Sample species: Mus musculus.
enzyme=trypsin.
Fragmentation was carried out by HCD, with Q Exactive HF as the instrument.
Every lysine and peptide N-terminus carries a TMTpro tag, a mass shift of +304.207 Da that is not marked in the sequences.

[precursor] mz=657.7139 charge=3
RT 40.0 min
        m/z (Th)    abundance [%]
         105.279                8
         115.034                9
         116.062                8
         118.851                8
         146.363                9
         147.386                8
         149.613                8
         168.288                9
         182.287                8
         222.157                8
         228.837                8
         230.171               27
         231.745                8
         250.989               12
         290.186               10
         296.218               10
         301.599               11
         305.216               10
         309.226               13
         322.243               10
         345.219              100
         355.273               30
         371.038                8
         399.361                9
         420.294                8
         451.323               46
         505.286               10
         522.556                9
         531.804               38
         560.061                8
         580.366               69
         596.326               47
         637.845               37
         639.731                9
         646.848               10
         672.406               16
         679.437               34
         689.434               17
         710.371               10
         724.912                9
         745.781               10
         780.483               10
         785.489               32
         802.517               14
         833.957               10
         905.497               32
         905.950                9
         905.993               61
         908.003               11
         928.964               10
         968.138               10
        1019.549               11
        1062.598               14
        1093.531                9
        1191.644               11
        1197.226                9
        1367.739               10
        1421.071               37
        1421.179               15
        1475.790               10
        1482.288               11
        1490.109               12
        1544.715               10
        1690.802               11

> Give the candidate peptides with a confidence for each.
RLDIMEETVEK [99%]

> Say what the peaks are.
cleaved tag (305.216); b3++ (345.219); y1 (451.323); b6++ (531.804); y2 (580.366); b7++ (596.326); b8-H2O++ (637.845); b8++ (646.848); b3-NH3 (672.406); y3 (679.437); b3 (689.434); y4 (780.483); b4-NH3 (785.489); b4 (802.517); b6 (1062.598); b7 (1191.644)

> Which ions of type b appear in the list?
b3, b4, b6, b7 and b8.

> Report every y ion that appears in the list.
y1, y2, y3 and y4.

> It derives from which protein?
Placenta-specific protein 9 (Plac9, Q8K262), residues 58 to 68.